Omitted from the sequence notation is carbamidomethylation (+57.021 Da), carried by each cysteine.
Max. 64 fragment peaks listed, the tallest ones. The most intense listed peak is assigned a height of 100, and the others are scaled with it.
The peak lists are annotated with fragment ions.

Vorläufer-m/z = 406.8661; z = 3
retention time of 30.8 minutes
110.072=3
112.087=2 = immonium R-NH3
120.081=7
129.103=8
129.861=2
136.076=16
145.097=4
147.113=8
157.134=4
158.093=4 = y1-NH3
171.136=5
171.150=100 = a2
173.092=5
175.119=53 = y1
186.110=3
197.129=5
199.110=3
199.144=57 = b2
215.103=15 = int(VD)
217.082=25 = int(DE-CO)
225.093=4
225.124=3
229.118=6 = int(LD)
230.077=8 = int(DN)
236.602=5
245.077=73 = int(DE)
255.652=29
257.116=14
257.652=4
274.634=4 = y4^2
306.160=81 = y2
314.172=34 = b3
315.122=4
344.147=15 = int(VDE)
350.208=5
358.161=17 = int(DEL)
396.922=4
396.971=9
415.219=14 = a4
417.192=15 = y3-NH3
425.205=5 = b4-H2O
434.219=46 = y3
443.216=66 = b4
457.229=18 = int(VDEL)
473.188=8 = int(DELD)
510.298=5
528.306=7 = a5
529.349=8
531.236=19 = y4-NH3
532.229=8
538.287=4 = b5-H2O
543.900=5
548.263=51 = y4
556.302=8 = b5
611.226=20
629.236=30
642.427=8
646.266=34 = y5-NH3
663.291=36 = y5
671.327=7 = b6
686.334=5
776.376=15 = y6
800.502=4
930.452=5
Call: VVDELDNQMR 0.99
Mods: none
Calculated monoisotopic mass: 1217.5710 Da
Precursor mass error: +4.5 ppm
Share of listed intensity explained: 77%
Neutral mass: 1217.576 Da

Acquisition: The specimen is from Homo sapiens. Digestion of the proteins employed trypsin. Note that fragmentation was by HCD.